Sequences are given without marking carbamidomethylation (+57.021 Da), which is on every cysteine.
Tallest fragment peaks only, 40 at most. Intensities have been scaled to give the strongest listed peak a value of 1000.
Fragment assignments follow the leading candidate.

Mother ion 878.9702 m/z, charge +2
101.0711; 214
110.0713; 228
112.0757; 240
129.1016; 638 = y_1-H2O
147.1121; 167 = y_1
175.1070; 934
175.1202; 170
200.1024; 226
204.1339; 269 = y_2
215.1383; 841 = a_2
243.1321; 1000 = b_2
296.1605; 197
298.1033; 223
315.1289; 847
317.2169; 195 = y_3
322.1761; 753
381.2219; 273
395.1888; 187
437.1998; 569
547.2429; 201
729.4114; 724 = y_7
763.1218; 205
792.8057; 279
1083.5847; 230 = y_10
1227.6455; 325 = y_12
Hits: {"LESTVGSPEKPLSDLGK": "90%"}
Modifications: none
Molecular formula: C76H129N19O28
Monoisotopic mass: 1755.9254 Da
Precursor error: +0.2 ppm
Explained intensity: 43%
Cleavages seen: 7 of 16
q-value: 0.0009
From protein: Histone acetyltransferase KAT8 (KAT8, Q9H7Z6)
Location: 342-358
Organism: Homo sapiens
Measured neutral mass: 1755.926 Da
Order not fixed by the main ion series: L1-E2, S3-V5, G6-S7, P8-K10, P11-D14

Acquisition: Taxonomy: Homo sapiens. Sample details: strain: HEK293T; material: nuclear extract pull-down; extract: mononucleosome pull-down, in-gel digest; bait: H2AK119ub1 mononucleosome and unmodified H2A mononucleosome mixed. The protein sample was treated with trypsin for digestion. Instrument = Q Exactive; fragmentation = HCD.